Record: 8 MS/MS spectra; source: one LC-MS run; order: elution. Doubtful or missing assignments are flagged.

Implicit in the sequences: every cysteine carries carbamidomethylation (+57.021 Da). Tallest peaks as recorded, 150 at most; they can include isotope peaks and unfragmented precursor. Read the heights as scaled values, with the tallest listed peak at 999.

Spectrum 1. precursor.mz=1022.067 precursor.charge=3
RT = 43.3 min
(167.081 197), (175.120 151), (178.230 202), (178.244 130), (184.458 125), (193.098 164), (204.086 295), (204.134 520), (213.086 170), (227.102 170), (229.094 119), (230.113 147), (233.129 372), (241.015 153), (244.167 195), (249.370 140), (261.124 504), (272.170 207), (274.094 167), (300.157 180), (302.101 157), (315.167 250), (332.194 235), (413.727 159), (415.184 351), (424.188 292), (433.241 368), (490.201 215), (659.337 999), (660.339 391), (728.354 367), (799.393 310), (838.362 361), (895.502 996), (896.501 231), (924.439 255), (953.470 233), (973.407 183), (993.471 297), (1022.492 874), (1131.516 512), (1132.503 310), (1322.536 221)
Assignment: LGEDPYYTENGGGQGYS(ph)SGPGAS(ph)PETQGK as its M+1 isotope, probability 40%; or LGEDPYYTENGGGQGYSS(ph)GPGAS(ph)PETQGK as its M+1 isotope, probability 35%; or LGEDPYYTENGGGQGY(ph)SSGPGAS(ph)PETQGK as its M+1 isotope, probability 10%
Too few site-determining ions to place the modification firmly.
From protein: Hematopoietic progenitor cell antigen CD34 (Cd34, Q64314) | Location: 321-349
Peak annotations (top candidate): [(204.134, "y2"), (229.094, "int(NGG)"), (300.157, "b3"), (302.101, "int(GED)"), (315.167, "y3-NH3"), (332.194, "y3"), (415.184, "b4"), (424.188, "int(PYY)"), (433.241, "y4"), (659.337, "y6"), (660.339, "y6 isotope"), (728.354, "y7-H3PO4"), (799.393, "y8-H3PO4"), (838.362, "b7"), (953.470, "y10-H3PO4")]

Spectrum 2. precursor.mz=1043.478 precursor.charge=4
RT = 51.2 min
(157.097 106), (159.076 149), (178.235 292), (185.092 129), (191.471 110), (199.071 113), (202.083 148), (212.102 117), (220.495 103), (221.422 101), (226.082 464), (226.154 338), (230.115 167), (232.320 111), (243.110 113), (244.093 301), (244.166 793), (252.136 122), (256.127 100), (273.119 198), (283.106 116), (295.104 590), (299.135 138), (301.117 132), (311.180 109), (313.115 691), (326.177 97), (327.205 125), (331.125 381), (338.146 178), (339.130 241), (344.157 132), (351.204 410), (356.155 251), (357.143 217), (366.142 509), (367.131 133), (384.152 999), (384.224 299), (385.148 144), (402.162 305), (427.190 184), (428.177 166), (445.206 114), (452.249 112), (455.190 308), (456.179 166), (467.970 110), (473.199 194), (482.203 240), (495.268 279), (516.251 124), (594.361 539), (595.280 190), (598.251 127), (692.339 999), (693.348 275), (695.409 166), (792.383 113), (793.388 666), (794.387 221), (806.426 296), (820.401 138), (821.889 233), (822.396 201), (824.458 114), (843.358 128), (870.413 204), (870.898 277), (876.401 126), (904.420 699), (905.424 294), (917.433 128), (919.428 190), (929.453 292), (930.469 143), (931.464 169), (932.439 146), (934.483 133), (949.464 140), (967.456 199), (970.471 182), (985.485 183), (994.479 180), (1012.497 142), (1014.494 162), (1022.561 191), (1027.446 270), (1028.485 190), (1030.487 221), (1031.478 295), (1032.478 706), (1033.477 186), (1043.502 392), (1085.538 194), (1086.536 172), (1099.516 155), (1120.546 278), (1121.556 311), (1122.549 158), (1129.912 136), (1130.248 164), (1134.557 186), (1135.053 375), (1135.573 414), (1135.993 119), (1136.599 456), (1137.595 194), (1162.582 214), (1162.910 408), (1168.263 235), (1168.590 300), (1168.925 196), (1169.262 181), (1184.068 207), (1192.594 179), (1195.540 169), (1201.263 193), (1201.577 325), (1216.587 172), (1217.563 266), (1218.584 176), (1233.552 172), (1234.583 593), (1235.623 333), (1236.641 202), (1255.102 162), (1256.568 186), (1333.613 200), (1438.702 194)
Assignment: ENSAAPSPGRPQS(ph)AS(ph)PAKEEQKSETLVNAQQTPLGT(ph)PK, probability 35%; or ENSAAPS(ph)PGRPQSAS(ph)PAKEEQKSETLVNAQQTPLGT(ph)PK, probability 20%; or ENSAAPSPGRPQSAS(ph)PAKEEQKS(ph)ETLVNAQQTPLGT(ph)PK, probability 10%; or ENSAAPSPGRPQSAS(ph)PAKEEQKSET(ph)LVNAQQTPLGT(ph)PK, probability 10%
Too few site-determining ions to place the modification firmly.
Peak annotations (top candidate): [(157.097, "int(PS-CO)"), (159.076, "int(SA)"), (185.092, "int(PS)"), (202.083, "int(NS)"), (212.102, "int(QT-H2O)"), (226.082, "b2-H2O"), (226.154, "y2-H2O"), (230.115, "int(QT)"), (244.093, "b2"), (244.166, "y2"), (256.127, "int(APS)"), (273.119, "int(NSA)"), (313.115, "b3-H2O"), (327.205, "y3-H3PO4"), (331.125, "b3"), (344.157, "int(NSAA)"), (384.152, "b4-H2O"), (384.224, "y4-H3PO4"), (402.162, "b4"), (445.206, "a5"), (455.190, "b5-H2O"), (473.199, "b5"), (482.203, "y4"), (495.268, "int(PSPGR)"), (516.251, "y9-H2O++"), (594.361, "y6-H3PO4"), (595.280, "y5"), (692.339, "y6"), (693.348, "y6 isotope"), (695.409, "y7-H3PO4"), (793.388, "y7"), (794.387, "y7 isotope"), (904.420, "y8-NH3"), (905.424, "y8-NH3 isotope"), (967.456, "b10"), (1022.561, "y10-H3PO4"), (1027.446, "b20-H3PO4++"), (1032.478, "y9-NH3"), (1033.477, "y9-NH3 isotope"), (1120.546, "y10"), (1121.556, "y10 isotope"), (1136.599, "y11-H3PO4"), (1137.595, "y11-H3PO4 isotope"), (1217.563, "y11-NH3"), (1234.583, "y11")]

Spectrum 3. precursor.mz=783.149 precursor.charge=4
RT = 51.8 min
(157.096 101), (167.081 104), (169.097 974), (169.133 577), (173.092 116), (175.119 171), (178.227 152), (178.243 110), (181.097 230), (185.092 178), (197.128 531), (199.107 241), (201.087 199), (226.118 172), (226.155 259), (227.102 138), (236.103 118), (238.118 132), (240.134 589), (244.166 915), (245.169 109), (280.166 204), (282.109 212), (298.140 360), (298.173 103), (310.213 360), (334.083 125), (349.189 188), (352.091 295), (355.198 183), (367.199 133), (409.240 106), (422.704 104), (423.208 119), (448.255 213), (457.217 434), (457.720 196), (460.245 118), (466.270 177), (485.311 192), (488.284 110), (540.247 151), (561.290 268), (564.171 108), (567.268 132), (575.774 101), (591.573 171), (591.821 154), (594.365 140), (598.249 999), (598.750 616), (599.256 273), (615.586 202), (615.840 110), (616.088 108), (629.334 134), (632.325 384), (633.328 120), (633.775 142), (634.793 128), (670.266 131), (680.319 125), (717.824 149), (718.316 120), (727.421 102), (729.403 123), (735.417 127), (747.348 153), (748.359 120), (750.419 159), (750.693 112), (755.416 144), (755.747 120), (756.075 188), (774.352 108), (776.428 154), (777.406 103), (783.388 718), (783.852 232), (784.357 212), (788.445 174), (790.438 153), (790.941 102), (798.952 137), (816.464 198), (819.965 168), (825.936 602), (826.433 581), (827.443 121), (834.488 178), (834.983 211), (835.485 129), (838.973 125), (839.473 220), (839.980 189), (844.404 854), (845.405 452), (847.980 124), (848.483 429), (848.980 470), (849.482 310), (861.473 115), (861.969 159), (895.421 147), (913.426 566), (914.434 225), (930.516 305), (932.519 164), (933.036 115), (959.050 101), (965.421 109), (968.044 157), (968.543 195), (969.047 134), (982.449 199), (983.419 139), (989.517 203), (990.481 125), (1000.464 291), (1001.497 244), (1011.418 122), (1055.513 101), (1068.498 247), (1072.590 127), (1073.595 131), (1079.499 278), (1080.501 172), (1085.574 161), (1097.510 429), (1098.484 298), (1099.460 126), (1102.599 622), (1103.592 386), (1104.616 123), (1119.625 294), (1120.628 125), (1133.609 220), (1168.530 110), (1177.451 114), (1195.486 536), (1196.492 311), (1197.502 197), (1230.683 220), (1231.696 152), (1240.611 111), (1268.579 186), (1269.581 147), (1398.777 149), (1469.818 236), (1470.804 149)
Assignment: PVLLNNHSNLKPAPTVPAAPSS(ph)PDATSEPK, probability 98%
From protein: Cell cycle exit and neuronal differentiation protein 1 (Cend1, Q9JKC6) | Location: 69-98
Peak annotations: [(157.096, "int(PS-CO)"), (167.081, "int(PS-H2O)"), (169.097, "int(PA)"), (169.133, "a2"), (173.092, "int(AT)"), (181.097, "int(PT-H2O)"), (185.092, "int(PS)"), (197.128, "b2"), (199.107, "int(PT)"), (226.155, "y2-H2O"), (227.102, "int(EP)"), (240.134, "int(PAA)"), (244.166, "y2"), (245.169, "y2 isotope"), (310.213, "b3"), (334.083, "int(PSS(ph)-H2O)"), (352.091, "int(PSS(ph))"), (355.198, "y3-H2O"), (367.199, "int(PAPT)"), (422.704, "y8++"), (457.217, "y9-H3PO4++"), (457.720, "y9-H3PO4++ isotope"), (460.245, "y4"), (561.290, "y5"), (564.171, "int(PSS(ph)PD)"), (598.249, "y11++"), (598.750, "y11++ isotope"), (599.256, "y11++ 2nd isotope"), (615.840, "b11++"), (632.325, "y6"), (633.328, "y6 isotope"), (633.775, "y12++"), (717.824, "y14++"), (747.348, "y7"), (788.445, "b7"), (790.438, "b15-NH3++"), (790.941, "b15-NH3++ isotope"), (798.952, "b15++"), (839.473, "b16-H2O++"), (839.980, "b16-H2O++ isotope"), (844.404, "y8"), (845.405, "y8 isotope"), (848.483, "b16++"), (848.980, "b16++ isotope"), (849.482, "b16++ 2nd isotope"), (913.426, "y9-H3PO4"), (914.434, "y9-H3PO4 isotope"), (932.519, "b18++"), (959.050, "b19-H2O++"), (968.044, "b19++"), (968.543, "b19++ isotope"), (969.047, "b19++ 2nd isotope"), (989.517, "b9"), (1000.464, "y10-H3PO4"), (1011.418, "y9"), (1085.574, "b10-NH3"), (1097.510, "y11-H3PO4"), (1102.599, "b10"), (1168.530, "y12-H3PO4"), (1195.486, "y11"), (1196.492, "y11 isotope"), (1197.502, "y11 2nd isotope"), (1230.683, "b11"), (1231.696, "b11 isotope"), (1240.611, "b24-H2O++"), (1398.777, "b13")]

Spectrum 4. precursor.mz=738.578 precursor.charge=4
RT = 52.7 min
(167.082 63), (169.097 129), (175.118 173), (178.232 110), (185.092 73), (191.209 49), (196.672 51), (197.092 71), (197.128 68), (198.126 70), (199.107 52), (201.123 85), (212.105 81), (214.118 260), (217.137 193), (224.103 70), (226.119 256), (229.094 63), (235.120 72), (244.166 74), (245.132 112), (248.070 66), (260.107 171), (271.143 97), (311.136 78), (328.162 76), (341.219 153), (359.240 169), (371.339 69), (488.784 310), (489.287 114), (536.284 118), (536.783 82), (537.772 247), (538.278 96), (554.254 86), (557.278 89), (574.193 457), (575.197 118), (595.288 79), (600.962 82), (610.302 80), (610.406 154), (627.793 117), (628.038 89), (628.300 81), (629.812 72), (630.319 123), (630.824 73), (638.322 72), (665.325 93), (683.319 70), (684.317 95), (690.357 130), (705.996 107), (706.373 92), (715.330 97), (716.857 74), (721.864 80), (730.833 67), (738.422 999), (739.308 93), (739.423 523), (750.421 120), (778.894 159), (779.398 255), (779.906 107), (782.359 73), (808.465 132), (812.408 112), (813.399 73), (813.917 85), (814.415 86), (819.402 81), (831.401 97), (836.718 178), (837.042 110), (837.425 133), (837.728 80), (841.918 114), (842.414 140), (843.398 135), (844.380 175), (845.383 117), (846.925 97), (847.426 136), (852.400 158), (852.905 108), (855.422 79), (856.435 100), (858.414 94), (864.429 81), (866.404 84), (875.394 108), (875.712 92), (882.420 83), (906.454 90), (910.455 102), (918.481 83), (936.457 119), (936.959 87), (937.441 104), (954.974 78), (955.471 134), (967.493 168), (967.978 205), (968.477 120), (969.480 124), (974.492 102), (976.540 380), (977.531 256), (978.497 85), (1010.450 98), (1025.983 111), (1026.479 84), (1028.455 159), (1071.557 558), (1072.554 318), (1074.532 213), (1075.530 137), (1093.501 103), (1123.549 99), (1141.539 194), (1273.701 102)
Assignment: VNNPGGCSDPQTS(ph)PEMKPHSYLDAIR as its M+1 isotope, probability 80%
Peak annotations: [(175.118, "y1"), (197.092, "b2-NH3"), (214.118, "b2"), (311.136, "b3-NH3"), (328.162, "b3"), (359.240, "y3"), (536.284, "y9++"), (536.783, "y9++ isotope"), (721.864, "y12-NH3++"), (750.421, "y6"), (778.894, "y13++"), (779.398, "y13++ isotope"), (779.906, "y13++ 2nd isotope"), (813.399, "y14-H3PO4++"), (974.492, "y8"), (1071.557, "y9"), (1072.554, "y9 isotope")]

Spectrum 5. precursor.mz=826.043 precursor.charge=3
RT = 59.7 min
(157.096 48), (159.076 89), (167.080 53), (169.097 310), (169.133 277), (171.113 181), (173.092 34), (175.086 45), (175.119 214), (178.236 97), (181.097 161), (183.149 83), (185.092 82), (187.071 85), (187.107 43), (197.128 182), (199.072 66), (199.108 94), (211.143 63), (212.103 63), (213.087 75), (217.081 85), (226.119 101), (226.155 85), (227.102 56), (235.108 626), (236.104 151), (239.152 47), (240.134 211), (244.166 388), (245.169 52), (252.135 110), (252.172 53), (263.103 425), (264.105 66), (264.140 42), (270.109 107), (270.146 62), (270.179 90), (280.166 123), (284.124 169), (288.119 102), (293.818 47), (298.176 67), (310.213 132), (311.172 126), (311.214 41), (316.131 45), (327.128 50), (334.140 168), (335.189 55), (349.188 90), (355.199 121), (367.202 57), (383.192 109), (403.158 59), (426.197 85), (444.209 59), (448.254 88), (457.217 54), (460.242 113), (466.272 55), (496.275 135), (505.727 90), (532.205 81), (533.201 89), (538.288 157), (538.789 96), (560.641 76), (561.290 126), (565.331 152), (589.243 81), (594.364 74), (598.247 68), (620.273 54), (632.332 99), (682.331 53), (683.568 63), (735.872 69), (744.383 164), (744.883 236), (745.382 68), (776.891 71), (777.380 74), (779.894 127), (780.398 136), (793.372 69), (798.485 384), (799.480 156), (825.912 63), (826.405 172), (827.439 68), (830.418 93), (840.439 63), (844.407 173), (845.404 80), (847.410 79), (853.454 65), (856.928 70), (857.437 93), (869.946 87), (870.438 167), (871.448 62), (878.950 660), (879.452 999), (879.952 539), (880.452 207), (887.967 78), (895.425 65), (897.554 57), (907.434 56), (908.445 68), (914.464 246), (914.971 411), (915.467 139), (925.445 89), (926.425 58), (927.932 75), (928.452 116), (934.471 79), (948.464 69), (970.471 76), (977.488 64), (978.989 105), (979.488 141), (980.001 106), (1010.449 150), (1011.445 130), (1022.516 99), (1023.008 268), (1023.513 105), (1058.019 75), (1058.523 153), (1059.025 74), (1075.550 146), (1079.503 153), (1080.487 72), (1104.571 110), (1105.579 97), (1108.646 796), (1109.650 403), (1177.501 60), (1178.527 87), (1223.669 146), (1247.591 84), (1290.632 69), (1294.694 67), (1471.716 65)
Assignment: DFASEAPTAPLSDACPLS(ph)PHRR as its M+1 isotope, probability 99%
Peak annotations: [(175.119, "y1"), (235.108, "a2"), (252.135, "int(APT-H2O)"), (263.103, "b2"), (264.105, "b2 isotope"), (270.109, "int(ASE-H2O)"), (270.146, "int(APT)"), (280.166, "int(PLS-H2O)"), (288.119, "int(ASE)"), (298.176, "int(PLS)"), (316.131, "b3-H2O"), (334.140, "b3"), (403.158, "b4-H2O"), (532.205, "b5-H2O"), (565.331, "y4"), (744.383, "y13-H3PO4++"), (744.883, "y13-H3PO4++ isotope"), (745.382, "y13-H3PO4++ 2nd isotope"), (779.894, "y14-H3PO4++"), (780.398, "y14-H3PO4++ isotope"), (793.372, "y13++"), (830.418, "y15-H3PO4++"), (878.950, "y16-H3PO4++"), (879.452, "y16-H3PO4++ isotope"), (879.952, "y16-H3PO4++ 2nd isotope"), (880.452, "y16-H3PO4++ 3rd isotope"), (914.464, "y17-H3PO4++"), (914.971, "y17-H3PO4++ isotope"), (915.467, "y17-H3PO4++ 2nd isotope"), (925.445, "y7-NH3"), (927.932, "y16++"), (978.989, "y18-H3PO4++"), (979.488, "y18-H3PO4++ isotope"), (1058.019, "y20-H3PO4++"), (1058.523, "y20-H3PO4++ isotope"), (1059.025, "y20-H3PO4++ 2nd isotope"), (1075.550, "y9-H3PO4")]

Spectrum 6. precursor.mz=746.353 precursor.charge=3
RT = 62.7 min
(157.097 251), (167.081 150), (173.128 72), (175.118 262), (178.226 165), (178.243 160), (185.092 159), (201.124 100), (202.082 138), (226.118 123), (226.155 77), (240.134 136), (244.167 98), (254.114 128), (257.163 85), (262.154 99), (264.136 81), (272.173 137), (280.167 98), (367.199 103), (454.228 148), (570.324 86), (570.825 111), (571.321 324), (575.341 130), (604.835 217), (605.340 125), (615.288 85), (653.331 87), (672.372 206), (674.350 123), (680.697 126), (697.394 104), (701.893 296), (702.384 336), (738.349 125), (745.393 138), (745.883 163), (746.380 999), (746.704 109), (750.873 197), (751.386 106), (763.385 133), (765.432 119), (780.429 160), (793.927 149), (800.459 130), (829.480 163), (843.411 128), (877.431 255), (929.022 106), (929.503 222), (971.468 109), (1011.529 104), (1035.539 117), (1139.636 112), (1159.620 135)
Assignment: SPSLS(ph)PSPPS(ph)PIEKTPLGER as its M+1 isotope, probability 90%
From protein: Microtubule-associated protein 1B (Map1b, P14873) | Location: 1251-1270
Peak annotations: [(157.097, "a2"), (167.081, "b2-H2O"), (173.128, "int(SL-CO)"), (175.118, "y1"), (185.092, "b2"), (201.124, "int(SL)"), (254.114, "b3-H2O"), (367.199, "b4-H2O"), (454.228, "b5-H3PO4"), (570.324, "y10++"), (570.825, "y10++ isotope"), (571.321, "y5"), (604.835, "y11-H3PO4++"), (605.340, "y11-H3PO4++ isotope"), (672.372, "y6"), (701.893, "y13-H3PO4++"), (750.873, "y13++"), (793.927, "y15-H3PO4++"), (800.459, "y7"), (877.431, "y16-H3PO4++"), (929.503, "y8"), (1139.636, "y10")]

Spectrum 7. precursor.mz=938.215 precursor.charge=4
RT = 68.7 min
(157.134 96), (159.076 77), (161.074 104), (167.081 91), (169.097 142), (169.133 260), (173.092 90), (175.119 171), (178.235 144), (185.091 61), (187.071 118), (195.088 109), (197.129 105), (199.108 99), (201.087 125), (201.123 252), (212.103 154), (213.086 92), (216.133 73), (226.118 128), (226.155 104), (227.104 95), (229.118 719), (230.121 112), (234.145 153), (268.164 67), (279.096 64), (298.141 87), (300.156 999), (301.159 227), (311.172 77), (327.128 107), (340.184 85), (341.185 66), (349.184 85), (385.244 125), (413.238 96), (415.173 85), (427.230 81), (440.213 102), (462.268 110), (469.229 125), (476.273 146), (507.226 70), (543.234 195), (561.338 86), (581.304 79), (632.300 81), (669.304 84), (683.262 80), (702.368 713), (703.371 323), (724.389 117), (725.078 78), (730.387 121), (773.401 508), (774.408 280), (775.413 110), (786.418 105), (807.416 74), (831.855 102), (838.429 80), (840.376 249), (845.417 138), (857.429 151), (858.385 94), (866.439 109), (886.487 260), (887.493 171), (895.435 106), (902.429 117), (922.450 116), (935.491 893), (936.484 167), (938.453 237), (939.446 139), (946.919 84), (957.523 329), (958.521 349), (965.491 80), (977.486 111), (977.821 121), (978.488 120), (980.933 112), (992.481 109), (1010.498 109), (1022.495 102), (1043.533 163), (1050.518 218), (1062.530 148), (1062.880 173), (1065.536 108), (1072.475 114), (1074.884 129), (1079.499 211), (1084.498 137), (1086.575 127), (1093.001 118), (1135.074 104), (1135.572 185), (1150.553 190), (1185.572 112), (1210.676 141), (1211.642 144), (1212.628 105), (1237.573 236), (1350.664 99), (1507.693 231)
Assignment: VEAIPNSKSEEETS(ph)PLVTHQNPAGPVAIAPELESK as its M+1 isotope, probability 45%; or VEAIPNSKS(ph)EEETSPLVTHQNPAGPVAIAPELESK as its M+1 isotope, probability 15%; or VEAIPNS(ph)KSEEETSPLVTHQNPAGPVAIAPELESK as its M+1 isotope, probability 15%; or VEAIPNSKSEEET(ph)SPLVTHQNPAGPVAIAPELESK as its M+1 isotope, probability 10%
Too few site-determining ions to place the modification firmly.
From protein: Neutral amino acid transporter A (Slc1a4, O35874) | Location: 494-528
Peak annotations (top candidate): [(173.092, "y3-H2O++"), (201.123, "a2"), (216.133, "y2-H2O"), (226.118, "int(PAG)"), (229.118, "b2"), (230.121, "b2 isotope"), (234.145, "y2"), (268.164, "int(PVA)"), (298.141, "int(APE)"), (300.156, "b3"), (301.159, "b3 isotope"), (340.184, "int(PEL)"), (385.244, "a4"), (413.238, "b4"), (427.230, "int(PNSK)"), (469.229, "int(PELE)"), (476.273, "y4"), (702.368, "y6"), (703.371, "y6 isotope"), (773.401, "y7"), (774.408, "y7 isotope"), (775.413, "y7 2nd isotope"), (886.487, "y8"), (887.493, "y8 isotope"), (957.523, "y9"), (958.521, "y9 isotope"), (1150.553, "y32+++"), (1185.572, "b22-H3PO4++"), (1210.676, "y12")]

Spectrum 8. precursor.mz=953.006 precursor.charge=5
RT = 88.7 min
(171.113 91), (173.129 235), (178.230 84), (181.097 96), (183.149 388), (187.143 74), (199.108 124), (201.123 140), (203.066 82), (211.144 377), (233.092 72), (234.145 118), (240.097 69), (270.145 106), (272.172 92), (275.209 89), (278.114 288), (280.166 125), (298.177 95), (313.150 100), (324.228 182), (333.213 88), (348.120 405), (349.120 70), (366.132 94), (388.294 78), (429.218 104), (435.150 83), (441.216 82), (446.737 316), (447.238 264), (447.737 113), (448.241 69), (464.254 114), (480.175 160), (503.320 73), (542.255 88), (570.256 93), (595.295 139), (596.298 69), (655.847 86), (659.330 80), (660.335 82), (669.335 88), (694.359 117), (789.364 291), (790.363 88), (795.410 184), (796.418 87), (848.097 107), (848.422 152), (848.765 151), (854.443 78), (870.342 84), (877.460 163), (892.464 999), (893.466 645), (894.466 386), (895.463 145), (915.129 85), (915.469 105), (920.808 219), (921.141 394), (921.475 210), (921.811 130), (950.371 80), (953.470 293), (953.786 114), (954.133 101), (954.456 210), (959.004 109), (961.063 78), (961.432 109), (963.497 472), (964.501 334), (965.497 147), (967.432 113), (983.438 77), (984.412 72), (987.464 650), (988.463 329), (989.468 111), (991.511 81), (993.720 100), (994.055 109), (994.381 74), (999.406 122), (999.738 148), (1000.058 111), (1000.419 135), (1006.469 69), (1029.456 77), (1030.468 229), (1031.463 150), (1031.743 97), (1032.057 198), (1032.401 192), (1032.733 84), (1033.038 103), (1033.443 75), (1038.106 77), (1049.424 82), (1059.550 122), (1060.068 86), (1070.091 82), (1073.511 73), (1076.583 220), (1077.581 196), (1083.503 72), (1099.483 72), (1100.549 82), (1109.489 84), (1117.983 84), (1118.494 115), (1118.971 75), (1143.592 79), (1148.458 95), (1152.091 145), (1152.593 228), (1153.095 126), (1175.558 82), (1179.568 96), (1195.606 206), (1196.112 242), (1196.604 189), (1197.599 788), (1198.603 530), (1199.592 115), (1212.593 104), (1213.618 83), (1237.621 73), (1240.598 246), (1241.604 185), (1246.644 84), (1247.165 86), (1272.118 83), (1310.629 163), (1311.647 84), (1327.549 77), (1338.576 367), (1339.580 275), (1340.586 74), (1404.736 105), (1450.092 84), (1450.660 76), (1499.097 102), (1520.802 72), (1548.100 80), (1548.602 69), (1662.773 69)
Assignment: no confident match

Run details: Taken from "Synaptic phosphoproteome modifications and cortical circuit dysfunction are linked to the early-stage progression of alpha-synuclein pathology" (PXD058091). Sample origin: Mus musculus. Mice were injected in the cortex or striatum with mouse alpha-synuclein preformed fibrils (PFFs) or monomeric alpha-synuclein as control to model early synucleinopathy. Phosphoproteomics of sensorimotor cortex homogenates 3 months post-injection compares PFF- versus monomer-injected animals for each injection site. Recorded for this sample: strain: C57; material: sensorimotor cortex homogenate; treatment: monomeric alpha-synuclein (control); time: 3 months post-injection; extract: phosphopeptide enrichment (PolyMAC). Proteins were proteolysed with trypsin. Measured on Orbitrap Fusion Lumos (HCD).